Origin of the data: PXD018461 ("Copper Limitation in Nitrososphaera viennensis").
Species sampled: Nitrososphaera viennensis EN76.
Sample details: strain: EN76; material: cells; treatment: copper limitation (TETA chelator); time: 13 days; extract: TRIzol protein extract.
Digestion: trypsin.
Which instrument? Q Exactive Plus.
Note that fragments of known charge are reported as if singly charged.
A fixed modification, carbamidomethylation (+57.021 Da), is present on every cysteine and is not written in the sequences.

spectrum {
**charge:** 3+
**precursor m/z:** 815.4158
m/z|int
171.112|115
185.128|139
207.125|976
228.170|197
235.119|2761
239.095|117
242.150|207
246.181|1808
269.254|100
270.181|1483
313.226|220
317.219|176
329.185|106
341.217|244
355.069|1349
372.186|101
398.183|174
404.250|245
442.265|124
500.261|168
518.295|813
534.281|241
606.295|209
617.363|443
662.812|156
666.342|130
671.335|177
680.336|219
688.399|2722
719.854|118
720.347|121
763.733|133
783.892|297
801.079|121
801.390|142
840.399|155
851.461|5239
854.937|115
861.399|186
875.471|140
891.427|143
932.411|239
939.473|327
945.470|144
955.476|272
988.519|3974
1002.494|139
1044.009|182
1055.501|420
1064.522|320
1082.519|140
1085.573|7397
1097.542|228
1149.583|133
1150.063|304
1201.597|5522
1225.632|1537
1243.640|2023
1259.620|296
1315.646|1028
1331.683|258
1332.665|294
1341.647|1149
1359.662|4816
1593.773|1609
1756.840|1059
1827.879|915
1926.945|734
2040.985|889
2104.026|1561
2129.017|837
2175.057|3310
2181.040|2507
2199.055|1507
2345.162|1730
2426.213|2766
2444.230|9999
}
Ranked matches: {"VGIATNYRNPDGTPHYAVNSAVK": "99%"}
Chemical formula: C107H166N32O34 | Precursor error: +0.5 ppm | Bonds covered: 15 of 22 | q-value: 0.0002 | Source protein: Uncharacterized protein (NVIE_008080, A0A060HIA2) | Position in protein: 56-78 | Protein's organism: Nitrososphaera viennensis | Order taken from the database: G2-I3, N6-R8, N9-D11, G12-T13, V22-K23
Ions assigned:
ion	m/z
GI internal	171.11
IA internal	185.13
PH-CO internal	207.13
y2-H2O	228.17
PH internal	235.12
GIA internal	242.15
y2	246.18
b3	270.18
a4	313.23
y3	317.22
b4	341.22
AVNS internal	372.19
PHY internal	398.18
y4	404.25
b5	442.27
y5	518.30
y10-H2O²⁺	534.28
y6	617.36
b13-H2O²⁺	671.34
b13²⁺	680.34
y7	688.40
b14-H2O²⁺	719.85
b14-NH3²⁺	720.35
y8	851.46
b8	875.47
y9	988.52
y19-NH3²⁺	1044.01
b20-H2O²⁺	1055.50
b20²⁺	1064.52
y10	1085.57
b11	1201.60
y12-H2O	1225.63
y12	1243.64
b13-H2O	1341.65
b13	1359.66
b15	1593.77
b16	1756.84
b17	1827.88
b18	1926.95
b19	2040.99
y19	2104.03
y20	2175.06
b21-H2O	2181.04
b21	2199.06
y22	2345.16
parent	2444.23